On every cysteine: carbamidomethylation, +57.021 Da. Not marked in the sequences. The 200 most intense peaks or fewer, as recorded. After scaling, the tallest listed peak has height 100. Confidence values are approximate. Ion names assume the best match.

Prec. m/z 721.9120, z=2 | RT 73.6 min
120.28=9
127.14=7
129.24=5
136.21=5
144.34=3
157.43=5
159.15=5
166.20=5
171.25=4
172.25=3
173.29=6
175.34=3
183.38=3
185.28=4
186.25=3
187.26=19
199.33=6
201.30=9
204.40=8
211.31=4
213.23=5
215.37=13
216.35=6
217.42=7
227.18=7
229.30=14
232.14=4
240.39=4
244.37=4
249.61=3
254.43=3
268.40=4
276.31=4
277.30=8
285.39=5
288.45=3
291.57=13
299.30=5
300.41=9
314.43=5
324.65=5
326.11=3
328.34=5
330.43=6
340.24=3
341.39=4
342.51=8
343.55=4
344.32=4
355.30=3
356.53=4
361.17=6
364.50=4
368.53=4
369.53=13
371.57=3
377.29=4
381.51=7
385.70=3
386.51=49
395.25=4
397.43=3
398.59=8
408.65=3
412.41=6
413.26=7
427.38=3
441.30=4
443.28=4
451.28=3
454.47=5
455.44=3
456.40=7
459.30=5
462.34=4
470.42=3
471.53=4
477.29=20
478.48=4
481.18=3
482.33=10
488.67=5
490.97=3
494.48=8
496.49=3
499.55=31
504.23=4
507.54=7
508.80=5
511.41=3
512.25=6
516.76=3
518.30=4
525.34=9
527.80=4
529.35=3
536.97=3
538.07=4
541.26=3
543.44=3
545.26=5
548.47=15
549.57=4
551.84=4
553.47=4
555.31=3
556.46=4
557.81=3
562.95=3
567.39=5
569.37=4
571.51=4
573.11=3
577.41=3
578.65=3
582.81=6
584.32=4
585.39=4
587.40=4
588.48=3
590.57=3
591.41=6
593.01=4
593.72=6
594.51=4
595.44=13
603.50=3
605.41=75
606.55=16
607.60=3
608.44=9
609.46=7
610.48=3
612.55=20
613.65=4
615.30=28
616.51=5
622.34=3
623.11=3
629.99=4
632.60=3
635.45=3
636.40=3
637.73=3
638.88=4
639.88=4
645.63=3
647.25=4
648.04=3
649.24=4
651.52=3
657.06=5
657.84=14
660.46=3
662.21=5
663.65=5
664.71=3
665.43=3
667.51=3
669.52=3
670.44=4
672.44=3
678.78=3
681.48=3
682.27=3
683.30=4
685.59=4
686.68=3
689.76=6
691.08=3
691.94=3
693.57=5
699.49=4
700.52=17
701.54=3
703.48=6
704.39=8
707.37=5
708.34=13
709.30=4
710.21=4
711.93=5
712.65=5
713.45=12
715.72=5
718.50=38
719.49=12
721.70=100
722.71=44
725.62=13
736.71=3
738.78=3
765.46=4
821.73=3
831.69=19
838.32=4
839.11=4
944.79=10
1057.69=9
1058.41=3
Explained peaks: [(605.41, "y7"), (386.51, "b3"), (718.50, "y8"), (499.55, "b4"), (615.30, "y12 2+"), (612.55, "b5"), (477.29, "y5"), (187.26, "a2 or y2-NH3"), (831.69, "y9"), (700.52, "y8-H2O"), (606.55, "y7 iso1"), (548.47, "y6"), (725.62, "b6"), (595.44, "b5-NH3"), (215.37, "b2"), (291.57, "y3"), (719.49, "y8 iso1"), (944.79, "y10"), (482.33, "b4-NH3"), (1057.69, "y11"), (204.40, "y2"), (613.65, "b5 iso1"), (549.57, "y6 iso1"), (478.48, "y5 iso1")]
Hits:
#1 DVK(carb)LLLLGAGESGK (0.90)
Mods: carbamylation on K3; Mass error: -3.2 ppm; Explained intensity: 33%; Bonds covered: 10 of 13; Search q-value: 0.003; Protein's organism: Mus musculus

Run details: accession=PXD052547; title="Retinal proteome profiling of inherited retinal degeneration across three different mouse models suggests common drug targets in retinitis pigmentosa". Sample origin: Mus musculus. Conditions of this sample: material: retina; genotype: RhoP23H/WT heterozygous; health: retinitis pigmentosa model (autosomal dominant). Digest: trypsin. Spectra from Orbitrap Fusion Lumos, fragmentation method HCD. The fragment scans are low resolution (about ±0.5 m/z).